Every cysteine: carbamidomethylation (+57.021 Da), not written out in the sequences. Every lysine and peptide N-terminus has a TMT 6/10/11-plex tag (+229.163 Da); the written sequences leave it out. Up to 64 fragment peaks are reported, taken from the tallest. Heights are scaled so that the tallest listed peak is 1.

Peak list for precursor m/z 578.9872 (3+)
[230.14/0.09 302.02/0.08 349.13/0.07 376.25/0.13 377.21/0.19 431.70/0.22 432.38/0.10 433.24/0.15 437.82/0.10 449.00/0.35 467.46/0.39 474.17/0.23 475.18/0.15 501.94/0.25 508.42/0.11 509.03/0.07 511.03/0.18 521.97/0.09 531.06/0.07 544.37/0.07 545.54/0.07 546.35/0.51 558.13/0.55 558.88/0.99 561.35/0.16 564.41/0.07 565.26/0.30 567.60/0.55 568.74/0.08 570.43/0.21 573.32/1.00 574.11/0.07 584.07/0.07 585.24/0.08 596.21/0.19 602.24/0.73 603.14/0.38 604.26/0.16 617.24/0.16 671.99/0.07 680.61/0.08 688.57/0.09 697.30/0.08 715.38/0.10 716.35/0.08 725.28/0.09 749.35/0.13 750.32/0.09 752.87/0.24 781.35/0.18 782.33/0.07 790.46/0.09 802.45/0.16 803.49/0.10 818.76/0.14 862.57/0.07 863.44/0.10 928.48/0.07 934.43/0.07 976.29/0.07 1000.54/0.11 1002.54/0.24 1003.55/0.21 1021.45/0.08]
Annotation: 474.17 y(4), 715.38 y(6) +IQ, 802.45 y(7) +S, 749.35 b(4), 862.57 b(5) +L, 467.46 b(6)^2 +A, 511.03 b(7)^2 +S, 688.57 b(10)^2 +IQN, 752.87 b(11)^2 +Q, 781.35 b(12)^2 +G, 1002.54 b(7)-18, 501.94 b(7)-18^2, 558.13 b(8)-18^2 or y(10)-18^2, 567.60 y(10)^2 or b(8)^2, 585.24 b(3)-17 or y(5)-17, 602.24 y(5) or b(3), 573.32 precursor-18^3, 803.49 y(7)+i
Call: QFPFLASIQNQGR
Certainty: almost certain
Calculated mass: 1733.9416 Da; Backbone bonds with an ion: 8 of 12; Taxon: Homo sapiens; Observed mass: 1733.940 Da; Stretches of unproven order: Q1-F4, I8-Q9

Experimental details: Sample organism: Homo sapiens. Cleaved with trypsin. Mass spectrometer: Orbitrap Fusion. Fragmentation method: CID. The fragment scans are low resolution (about ±0.5 m/z).